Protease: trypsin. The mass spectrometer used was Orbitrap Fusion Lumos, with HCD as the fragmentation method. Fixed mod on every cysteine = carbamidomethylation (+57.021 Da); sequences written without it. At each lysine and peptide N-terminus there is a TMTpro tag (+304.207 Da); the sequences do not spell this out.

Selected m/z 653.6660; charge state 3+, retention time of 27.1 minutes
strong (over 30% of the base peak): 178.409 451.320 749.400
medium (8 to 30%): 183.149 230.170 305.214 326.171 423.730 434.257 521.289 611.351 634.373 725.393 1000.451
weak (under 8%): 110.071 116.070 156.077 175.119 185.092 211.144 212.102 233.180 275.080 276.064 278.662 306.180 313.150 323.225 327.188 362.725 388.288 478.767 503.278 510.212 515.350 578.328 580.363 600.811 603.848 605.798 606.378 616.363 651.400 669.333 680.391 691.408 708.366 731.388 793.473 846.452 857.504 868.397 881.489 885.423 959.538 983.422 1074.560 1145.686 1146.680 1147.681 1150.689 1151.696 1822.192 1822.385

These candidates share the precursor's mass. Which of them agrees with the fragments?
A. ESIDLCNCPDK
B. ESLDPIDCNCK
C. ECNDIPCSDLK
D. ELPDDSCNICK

ESLDPIDCNCK, listed as B. Matched fragment ions of the b and y series: 6 for A, 14 for B, 2 for C and 5 for D.

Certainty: near certain
Ions assigned: 183.149 is internal PI-CO, 211.144 is internal PI, 275.080 is internal CN, 276.064 is internal DC, 305.214 is whole tag, 306.180 is y2^2+, 326.171 is internal LDP, 434.257 is b1, 451.320 is y1, 503.278 is b2-H2O, 521.289 is b2, 605.798 is y7^2+, 606.378 is a3, 611.351 is y2, 616.363 is b3-H2O, 634.373 is b3, 708.366 is y3-NH3, 725.393 is y3, 731.388 is b4-H2O, 749.400 is b4, 846.452 is b5, 868.397 is y4-NH3, 885.423 is y4, 959.538 is b6, 983.422 is y5-NH3, 1000.451 is y5, 1074.560 is b7